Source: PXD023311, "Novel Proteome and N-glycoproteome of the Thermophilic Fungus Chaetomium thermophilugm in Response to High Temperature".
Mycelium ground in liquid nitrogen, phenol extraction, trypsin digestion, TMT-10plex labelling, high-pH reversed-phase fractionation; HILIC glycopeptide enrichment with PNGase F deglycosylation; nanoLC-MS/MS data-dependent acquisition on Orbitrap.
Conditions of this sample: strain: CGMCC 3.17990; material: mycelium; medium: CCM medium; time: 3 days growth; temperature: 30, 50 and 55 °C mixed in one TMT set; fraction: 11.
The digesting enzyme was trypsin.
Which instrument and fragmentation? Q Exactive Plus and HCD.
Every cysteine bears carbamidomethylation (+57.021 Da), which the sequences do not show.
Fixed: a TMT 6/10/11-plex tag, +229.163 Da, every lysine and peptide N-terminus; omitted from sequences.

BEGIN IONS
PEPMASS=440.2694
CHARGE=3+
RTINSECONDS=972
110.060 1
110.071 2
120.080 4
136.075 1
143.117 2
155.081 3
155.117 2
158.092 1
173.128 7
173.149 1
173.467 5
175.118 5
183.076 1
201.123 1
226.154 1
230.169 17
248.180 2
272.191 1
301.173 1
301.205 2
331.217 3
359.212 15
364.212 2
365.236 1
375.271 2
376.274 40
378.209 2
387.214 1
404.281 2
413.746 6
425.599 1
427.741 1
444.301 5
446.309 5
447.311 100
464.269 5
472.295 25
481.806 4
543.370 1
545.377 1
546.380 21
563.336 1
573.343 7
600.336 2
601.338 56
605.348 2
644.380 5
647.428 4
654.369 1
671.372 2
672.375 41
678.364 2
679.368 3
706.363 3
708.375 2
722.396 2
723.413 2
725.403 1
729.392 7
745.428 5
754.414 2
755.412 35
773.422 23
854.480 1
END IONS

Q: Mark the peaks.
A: 376.274 [y1]; 447.311 [y2]; 546.380 [y3]; 647.428 [y4]; 359.212 [b1]; 472.295 [b2]; 601.338 [b3]; 672.375 [b4]; 773.422 [b5]; 654.369 [b4-H2O]; 755.412 [b5-H2O]; 854.480 [b6-H2O]; 331.217 [a1]; 444.301 [a2]; 573.343 [a3]; 644.380 [a4]; 745.428 [a5]; 173.128 [internal TV-CO]; 201.123 [internal TV]; 230.169 [intact tag]

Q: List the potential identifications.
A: EIEATVAK (confidence 99%)

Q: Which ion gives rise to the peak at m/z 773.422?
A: mz=773.422; ion=b5; description=the first 5 residues (EIEAT), charge 1+